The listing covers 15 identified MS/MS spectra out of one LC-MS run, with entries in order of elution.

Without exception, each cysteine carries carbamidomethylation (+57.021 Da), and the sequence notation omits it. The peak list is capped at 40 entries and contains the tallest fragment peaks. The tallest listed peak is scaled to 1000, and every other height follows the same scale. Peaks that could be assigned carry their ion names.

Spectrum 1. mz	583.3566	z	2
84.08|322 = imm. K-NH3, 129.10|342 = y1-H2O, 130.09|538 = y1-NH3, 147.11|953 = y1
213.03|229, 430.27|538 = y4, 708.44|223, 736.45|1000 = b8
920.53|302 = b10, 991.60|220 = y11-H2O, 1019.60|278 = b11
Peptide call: RLAPGAVAPSVK
ID confidence: highly likely

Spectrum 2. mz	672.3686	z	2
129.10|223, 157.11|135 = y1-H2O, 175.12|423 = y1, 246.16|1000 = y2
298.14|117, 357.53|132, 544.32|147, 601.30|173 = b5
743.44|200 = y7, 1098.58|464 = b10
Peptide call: RLESDVAVVEAR
ID confidence: highly likely

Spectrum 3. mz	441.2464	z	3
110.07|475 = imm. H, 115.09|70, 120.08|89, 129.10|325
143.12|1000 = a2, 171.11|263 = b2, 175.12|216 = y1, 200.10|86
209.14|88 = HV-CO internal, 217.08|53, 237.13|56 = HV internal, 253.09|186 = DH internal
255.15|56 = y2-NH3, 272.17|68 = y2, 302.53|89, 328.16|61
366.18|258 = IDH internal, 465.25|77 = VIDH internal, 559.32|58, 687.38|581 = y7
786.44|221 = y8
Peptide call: AVIDHVSGGTLPR
ID confidence: highly likely

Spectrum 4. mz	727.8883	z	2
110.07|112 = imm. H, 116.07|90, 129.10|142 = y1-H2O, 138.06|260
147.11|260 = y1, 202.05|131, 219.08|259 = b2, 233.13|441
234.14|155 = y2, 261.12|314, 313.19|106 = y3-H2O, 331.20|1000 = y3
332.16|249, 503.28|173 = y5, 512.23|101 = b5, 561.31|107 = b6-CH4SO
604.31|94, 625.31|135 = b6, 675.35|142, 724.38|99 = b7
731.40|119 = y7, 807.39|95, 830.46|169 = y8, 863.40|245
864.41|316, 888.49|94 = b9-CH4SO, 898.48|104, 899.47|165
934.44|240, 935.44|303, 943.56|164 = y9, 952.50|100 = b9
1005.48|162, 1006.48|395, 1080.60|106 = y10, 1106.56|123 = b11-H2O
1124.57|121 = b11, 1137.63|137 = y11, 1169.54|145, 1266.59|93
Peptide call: AM(ox)VGHLVLDATPSK
ID confidence: almost certain
Probable second peptide in the scan: STPYAAGMAAESAAR, 2+, precursor 727.34. Ions: 604.31 -> y6 | 675.35 -> y7 | 863.40 -> y9 | 934.44 -> y10 | 1005.48 -> y11

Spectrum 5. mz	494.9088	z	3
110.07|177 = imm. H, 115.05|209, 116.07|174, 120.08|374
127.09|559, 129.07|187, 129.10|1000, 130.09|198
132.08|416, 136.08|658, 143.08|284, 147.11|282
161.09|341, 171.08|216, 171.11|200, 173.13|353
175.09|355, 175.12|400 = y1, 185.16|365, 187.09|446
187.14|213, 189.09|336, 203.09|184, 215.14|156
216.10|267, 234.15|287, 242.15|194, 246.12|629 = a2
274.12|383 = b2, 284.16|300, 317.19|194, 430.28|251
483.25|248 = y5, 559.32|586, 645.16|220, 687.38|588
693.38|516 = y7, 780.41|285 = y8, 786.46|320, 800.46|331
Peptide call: SWQSDVSPLGHGGR
ID confidence: highly likely

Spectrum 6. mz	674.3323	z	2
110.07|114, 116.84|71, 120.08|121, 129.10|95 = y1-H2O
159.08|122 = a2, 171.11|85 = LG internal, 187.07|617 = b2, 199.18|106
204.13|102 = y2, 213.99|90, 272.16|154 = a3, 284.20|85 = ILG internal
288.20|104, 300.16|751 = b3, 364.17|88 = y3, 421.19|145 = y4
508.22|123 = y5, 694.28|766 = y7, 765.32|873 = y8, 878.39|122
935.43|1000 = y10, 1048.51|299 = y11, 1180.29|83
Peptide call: GEILGLAGESGCGK
ID confidence: highly likely

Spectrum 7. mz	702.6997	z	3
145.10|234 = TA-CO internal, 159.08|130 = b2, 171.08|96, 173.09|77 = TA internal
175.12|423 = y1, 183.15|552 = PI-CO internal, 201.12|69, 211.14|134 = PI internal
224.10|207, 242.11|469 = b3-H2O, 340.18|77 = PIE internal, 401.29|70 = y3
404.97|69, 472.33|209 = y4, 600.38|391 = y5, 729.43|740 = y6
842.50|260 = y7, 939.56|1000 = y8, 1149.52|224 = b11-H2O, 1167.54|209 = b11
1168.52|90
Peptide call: ASTASEDRTFTPIEQALIR
ID confidence: highly likely

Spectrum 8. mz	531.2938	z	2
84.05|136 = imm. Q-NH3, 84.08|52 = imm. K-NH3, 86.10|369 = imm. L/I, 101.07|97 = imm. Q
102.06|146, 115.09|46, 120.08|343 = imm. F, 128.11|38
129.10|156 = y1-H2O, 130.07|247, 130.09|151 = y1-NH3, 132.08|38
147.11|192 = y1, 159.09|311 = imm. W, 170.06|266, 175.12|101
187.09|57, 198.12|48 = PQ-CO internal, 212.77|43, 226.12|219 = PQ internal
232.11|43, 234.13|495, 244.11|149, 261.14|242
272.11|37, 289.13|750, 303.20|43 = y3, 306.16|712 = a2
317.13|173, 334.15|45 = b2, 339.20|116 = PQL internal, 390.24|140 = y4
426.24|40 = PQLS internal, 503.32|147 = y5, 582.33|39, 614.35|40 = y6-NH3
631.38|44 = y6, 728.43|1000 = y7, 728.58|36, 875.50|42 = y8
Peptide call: WFPQLSGVK
ID confidence: almost certain

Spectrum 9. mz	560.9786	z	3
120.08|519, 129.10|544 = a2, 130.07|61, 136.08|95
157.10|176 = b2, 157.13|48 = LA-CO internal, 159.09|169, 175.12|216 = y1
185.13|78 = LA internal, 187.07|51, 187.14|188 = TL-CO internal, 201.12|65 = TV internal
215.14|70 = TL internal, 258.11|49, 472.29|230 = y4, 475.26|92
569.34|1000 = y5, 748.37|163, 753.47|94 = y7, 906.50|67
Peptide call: GVETLEDLAAIPPTVR
ID confidence: highly likely

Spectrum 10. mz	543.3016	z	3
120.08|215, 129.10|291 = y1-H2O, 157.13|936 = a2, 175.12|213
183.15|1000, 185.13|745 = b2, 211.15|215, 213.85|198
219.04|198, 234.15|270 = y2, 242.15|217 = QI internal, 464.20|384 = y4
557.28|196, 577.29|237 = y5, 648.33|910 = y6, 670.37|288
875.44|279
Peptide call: LALAEQIGAIAIDDSK
ID confidence: highly likely

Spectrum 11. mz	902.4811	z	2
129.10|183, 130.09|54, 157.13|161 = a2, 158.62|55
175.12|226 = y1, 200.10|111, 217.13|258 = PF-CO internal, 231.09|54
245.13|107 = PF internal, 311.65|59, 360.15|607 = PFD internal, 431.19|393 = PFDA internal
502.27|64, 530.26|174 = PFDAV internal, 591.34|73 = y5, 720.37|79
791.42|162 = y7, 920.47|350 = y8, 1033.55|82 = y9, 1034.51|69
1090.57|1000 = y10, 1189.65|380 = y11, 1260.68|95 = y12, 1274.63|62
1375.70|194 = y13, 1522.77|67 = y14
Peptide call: ALPFDAVGIEAETTTLR
ID confidence: almost certain

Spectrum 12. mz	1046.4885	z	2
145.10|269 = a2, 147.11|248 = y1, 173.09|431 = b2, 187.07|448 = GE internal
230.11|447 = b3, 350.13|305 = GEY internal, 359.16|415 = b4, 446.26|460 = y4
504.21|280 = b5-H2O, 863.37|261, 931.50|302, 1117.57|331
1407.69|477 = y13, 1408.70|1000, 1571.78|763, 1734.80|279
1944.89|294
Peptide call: TAGEYYSGFADWNAIGELK
ID confidence: highly likely

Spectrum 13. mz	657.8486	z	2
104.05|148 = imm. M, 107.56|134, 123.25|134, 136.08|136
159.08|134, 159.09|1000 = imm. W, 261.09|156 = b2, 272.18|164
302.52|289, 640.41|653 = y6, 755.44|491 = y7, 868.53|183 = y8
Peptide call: MEWLDPLALAR
ID confidence: highly likely

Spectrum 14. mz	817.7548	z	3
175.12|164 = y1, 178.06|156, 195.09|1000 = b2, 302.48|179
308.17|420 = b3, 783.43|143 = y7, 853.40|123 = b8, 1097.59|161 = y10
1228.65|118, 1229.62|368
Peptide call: GHLTDDTLVATVMSNLGLHVAMR
ID confidence: highly likely

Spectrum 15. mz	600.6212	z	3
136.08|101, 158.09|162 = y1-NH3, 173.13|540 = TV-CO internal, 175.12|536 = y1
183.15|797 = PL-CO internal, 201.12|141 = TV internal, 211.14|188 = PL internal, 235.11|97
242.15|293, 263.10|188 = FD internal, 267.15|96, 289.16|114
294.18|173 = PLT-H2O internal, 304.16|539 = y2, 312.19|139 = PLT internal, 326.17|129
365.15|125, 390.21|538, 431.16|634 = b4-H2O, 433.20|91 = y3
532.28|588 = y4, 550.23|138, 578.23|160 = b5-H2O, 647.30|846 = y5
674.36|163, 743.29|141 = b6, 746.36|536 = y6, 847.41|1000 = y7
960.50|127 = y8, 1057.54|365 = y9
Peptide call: EGFDFFPLTVDVEER
ID confidence: almost certain

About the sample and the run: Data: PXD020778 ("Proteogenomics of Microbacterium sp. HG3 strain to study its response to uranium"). Sample: Microbacterium sp. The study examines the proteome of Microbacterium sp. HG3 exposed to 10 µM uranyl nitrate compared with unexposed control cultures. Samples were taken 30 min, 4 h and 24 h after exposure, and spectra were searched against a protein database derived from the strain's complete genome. Proteins were separated by SDS-PAGE, gel bands were excised and digested with trypsin, and peptides were analysed by nanoLC-MS/MS with a 180-min gradient on a Q Exactive HF. Experimental condition: strain: HG3. Enzymatic digestion was performed using trypsin. Note that the instrument was Q Exactive HF.